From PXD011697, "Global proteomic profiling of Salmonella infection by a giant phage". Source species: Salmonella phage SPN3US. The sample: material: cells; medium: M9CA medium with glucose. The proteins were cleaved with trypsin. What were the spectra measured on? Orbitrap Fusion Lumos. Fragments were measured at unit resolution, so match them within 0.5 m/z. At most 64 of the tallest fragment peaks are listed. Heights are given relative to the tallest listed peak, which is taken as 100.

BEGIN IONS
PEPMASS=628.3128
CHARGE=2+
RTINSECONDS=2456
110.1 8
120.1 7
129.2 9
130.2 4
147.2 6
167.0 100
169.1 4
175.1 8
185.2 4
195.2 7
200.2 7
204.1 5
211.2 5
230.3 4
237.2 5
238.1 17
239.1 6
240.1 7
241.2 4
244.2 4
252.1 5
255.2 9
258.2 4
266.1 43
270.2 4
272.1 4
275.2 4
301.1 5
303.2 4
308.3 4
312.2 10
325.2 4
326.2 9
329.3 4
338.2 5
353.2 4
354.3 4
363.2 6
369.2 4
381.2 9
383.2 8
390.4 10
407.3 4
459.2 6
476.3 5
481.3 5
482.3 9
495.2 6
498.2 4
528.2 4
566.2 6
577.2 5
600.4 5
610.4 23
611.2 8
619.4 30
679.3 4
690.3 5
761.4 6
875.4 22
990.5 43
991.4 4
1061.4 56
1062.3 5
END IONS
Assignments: 175.1 = y1 +R | 272.1 = y2 +P | 329.3 = y3 +G | 476.3 = y4 +F | 577.2 = y5 +T | 690.3 = y6 +L | 761.4 = y7 +A | 875.4 = y8 +N | 990.5 = y9 +D | 1061.4 = y10 +A | 266.1 = b2 +H(cam)A | 381.2 = b3 +D | 495.2 = b4 +N | 566.2 = b5 +A | 679.3 = b6 +L | 255.2 = y2-17 | 312.2 = y3-17 | 459.2 = y4-17 | 363.2 = b3-18 | 167.0 = a1 | 238.1 = a2 | 353.2 = a3 | 619.4 = precursor-18^2 | 120.1 = imm(F) | 991.4 = y9 isotope | 1062.3 = y10 isotope
Top candidate: H(cam)ADNALTFGPR [fairly confident]; or (cam)-HADNALTFGPR [doubtful]
Modifications: carbamidomethylation on H1
Elemental formula: C54H82N18O17
Mass error: +0.4 ppm
Explained intensity: 65%
Backbone bonds with an ion: 10 of 10
Precursor neutral mass: 1254.611 Da